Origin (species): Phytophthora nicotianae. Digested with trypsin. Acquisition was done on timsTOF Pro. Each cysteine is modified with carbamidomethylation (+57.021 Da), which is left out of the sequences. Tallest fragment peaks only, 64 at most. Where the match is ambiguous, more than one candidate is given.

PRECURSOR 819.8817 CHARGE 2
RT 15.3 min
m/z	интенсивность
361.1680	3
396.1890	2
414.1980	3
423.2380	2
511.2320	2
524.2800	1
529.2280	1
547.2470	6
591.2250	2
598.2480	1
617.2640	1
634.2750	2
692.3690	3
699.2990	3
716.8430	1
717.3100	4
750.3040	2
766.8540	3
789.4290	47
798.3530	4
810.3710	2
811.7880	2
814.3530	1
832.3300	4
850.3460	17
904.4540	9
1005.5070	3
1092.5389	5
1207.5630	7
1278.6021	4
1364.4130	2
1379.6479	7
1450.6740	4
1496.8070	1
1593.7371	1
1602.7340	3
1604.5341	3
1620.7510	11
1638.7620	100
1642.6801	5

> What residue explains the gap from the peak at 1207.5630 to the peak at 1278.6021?
Observed difference: 71.0391. Matching residue: alanine (A). Residue mass: 71.0371.

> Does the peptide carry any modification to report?
Nope.

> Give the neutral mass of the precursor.
With 1.00728 as the proton mass, (m/z − 1.00728) × 2 = 1637.749 Da.

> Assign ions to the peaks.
[(1638.7620, "p"), (789.4290, "y7"), (850.3460, "b9"), (904.4540, "y8"), (1207.5630, "y11"), (1379.6479, "y13"), (1092.5389, "y10"), (717.3100, "b8-H2O"), (832.3300, "b9-H2O"), (1450.6740, "y14"), (1278.6021, "y12"), (414.1980, "b5-H2O"), (1005.5070, "y9"), (361.1680, "b4"), (692.3690, "y6"), (634.2750, "b7"), (423.2380, "y3"), (529.2280, "b6-H2O"), (716.8430, "y14-H2O^2+"), (524.2800, "y4")]

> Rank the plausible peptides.
TSATADSTDPPATTFR (firm)

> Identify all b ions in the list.
b4, b7 and b9.

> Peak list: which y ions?
y3, y4, y6, y7, y8, y9, y10, y11, y12, y13 and y14.

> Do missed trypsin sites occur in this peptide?
There are none.

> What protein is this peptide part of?
Major extracellular endoglucanase (AM587_10010984, A0A0W8C5U1), residues 597 to 612 (shared; other genes: 2).